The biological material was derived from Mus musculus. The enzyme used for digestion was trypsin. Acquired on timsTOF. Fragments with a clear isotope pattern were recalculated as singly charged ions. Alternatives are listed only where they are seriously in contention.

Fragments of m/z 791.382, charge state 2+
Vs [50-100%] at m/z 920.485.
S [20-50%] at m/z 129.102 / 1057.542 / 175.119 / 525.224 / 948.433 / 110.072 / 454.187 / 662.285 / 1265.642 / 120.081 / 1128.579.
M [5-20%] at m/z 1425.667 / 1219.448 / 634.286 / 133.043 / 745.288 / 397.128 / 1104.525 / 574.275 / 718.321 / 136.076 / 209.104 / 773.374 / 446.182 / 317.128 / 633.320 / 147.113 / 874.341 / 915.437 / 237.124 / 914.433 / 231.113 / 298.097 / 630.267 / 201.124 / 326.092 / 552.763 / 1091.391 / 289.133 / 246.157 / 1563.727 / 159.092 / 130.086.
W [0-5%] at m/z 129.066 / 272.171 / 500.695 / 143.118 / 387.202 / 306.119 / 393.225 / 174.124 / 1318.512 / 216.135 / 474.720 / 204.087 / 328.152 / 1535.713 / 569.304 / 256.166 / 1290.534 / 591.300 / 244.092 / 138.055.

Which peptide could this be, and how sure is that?
(+57.02)-VC(+57.02)HAHPTLSEAFR
Estimated probability: 0.85

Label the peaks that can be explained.
y1 at 175.119 | y3 at 393.225 | y8 at 920.485 | y9 at 1057.542 | y10 at 1128.579 | y11 at 1265.642 | y11++ at 633.320 | y12 at 1425.667 | b2 at 317.128 | b3 at 454.187 | b4 at 525.224 | b5 at 662.285 | a1 at 129.102 | a2 at 289.133 | a5 at 634.286 | int. LS at 201.124 | int. HA at 209.104 | int. C(+57.02)H at 298.097 | imm H at 110.072 | imm F at 120.081 | imm C(cam) at 133.043

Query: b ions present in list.
b2, b3, b4 and b5.